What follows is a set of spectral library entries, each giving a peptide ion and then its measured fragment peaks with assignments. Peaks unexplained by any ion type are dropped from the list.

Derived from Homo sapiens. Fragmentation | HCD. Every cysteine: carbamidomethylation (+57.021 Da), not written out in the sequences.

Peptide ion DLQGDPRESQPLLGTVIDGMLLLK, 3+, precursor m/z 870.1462
101.07 / 408 [immonium Q]; 129.10 / 249 [y1-H2O]; 130.09 / 257 [y1-NH3]; 147.11 / 366 [y1]; 183.15 / 806 [PL-CO internal]; 185.16 / 157 [VI-CO internal]; 201.12 / 849 [a2]; 211.14 / 543 [PL internal]; 213.16 / 197 [VI internal]; 229.12 / 392 [b2];
260.20 / 250 [y2]; 301.12 / 132 [QGD internal]; 324.23 / 149 [PLL internal]; 357.18 / 251 [b3]; 373.28 / 160 [y3]; 417.18 / 115 [IDGM internal]; 529.23 / 148 [b5]; 554.76 / 177 [b10-H2O²⁺]; 555.25 / 151 [b10-NH3²⁺]; 563.76 / 231 [b10²⁺];
598.29 / 506 [PRESQ internal]; 612.28 / 382 [b11²⁺]; 668.83 / 277 [b12²⁺]; 674.43 / 393 [y6]; 725.37 / 183 [b13²⁺]; 789.45 / 339 [y7]; 902.54 / 808 [y8]; 1001.61 / 199 [y9]; 1040.60 / 223 [y19²⁺]; 1102.66 / 140 [y10];
1126.51 / 999 [b10]; 1159.68 / 704 [y11]; 1272.76 / 289 [y12]; 1336.64 / 190 [b12]
Probability: 0.90